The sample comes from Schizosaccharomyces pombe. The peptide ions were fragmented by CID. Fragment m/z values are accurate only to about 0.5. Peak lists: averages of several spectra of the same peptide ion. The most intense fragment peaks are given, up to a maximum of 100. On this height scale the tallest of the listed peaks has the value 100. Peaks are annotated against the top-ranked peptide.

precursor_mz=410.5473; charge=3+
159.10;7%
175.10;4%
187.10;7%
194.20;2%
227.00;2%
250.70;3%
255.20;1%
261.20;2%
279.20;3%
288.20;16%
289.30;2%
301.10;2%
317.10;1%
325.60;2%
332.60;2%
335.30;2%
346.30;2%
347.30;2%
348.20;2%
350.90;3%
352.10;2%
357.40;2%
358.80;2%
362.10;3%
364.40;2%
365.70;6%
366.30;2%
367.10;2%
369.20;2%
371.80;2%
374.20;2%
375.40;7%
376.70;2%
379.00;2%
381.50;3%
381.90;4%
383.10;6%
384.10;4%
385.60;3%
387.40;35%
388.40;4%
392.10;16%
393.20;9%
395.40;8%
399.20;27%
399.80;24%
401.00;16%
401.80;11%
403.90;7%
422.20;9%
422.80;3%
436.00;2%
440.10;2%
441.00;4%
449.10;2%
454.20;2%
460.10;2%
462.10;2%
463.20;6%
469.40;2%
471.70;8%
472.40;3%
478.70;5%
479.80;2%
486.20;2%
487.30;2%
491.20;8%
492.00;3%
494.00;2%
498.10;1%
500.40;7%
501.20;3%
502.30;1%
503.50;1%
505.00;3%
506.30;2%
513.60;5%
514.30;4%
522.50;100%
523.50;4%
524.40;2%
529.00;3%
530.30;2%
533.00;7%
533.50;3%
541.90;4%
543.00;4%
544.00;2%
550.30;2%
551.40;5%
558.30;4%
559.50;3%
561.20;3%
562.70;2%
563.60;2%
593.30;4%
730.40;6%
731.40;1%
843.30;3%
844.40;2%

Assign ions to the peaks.
y1 at 175.10, y2 at 288.20, y3 at 387.40, y4 at 500.40, y8^2 at 522.50, b2 at 187.10, b6 at 730.40, b7^2 at 422.20, a2 at 159.10, y3 isotope at 388.40, y4 isotope at 501.20, b6 isotope at 731.40

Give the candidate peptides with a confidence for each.
DAYHNELVIR, probability 99%

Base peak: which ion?
The peak at m/z 522.50 belongs to y8^2, i.e. the last 8 residues (YHNELVIR), charge 2+.